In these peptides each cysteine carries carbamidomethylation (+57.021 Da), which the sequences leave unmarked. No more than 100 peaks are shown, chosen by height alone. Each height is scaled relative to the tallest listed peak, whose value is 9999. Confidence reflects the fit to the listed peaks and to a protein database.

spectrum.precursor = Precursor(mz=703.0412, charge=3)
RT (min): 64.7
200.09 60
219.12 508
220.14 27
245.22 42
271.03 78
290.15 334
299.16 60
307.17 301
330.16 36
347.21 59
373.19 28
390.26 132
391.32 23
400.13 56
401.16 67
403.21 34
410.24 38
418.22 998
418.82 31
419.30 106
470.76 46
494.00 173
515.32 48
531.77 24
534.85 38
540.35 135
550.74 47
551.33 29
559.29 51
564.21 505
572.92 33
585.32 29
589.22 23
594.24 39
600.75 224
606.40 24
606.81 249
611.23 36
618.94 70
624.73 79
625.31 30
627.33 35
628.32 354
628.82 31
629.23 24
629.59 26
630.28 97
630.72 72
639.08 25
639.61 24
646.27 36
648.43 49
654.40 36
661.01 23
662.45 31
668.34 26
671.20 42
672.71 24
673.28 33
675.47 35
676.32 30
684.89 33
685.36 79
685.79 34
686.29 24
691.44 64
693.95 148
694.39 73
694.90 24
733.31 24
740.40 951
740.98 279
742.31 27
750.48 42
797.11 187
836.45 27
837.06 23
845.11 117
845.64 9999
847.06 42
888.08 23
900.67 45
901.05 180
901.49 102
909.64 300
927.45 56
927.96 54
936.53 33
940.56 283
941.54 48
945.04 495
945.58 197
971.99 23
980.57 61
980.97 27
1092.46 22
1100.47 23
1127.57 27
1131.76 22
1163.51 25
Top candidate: FAAQPIPENAKPGLNPEVSK (confidence 90%)
Chemical formula: C95H151N25O29
Precursor mass error: -4.4 ppm
Explained intensity: 74%
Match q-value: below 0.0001
Taxon: Prymnesium parvum
Order not fixed by the main ion series: F1-A2, P5-I6, P7-K11, P12-K20
Peak assignments: [(845.64, "y16(2+)"), (418.22, "b4"), (740.40, "y14(2+)"), (219.12, "b2"), (564.21, "y16(3+)"), (945.04, "y18(2+)"), (628.32, "b6"), (290.15, "b3"), (909.64, "y17(2+)"), (940.56, "y9"), (606.81, "y17(3+)"), (941.54, "y9+i")]

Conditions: The sample was prepared from Prymnesium parvum. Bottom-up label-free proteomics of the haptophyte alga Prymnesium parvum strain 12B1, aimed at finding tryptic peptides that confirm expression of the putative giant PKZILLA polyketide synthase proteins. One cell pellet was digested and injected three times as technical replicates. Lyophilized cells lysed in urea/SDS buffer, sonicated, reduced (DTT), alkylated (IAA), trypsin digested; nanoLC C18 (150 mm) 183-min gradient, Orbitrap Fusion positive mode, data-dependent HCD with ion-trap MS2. Sample details: strain: 12B1; material: lyophilized cell pellet; extract: tryptic peptides (urea/SDS lysate). Protease for the digest: trypsin. Spectra from Orbitrap Fusion, fragmentation method CID. Fragment m/z values are accurate only to about 0.5.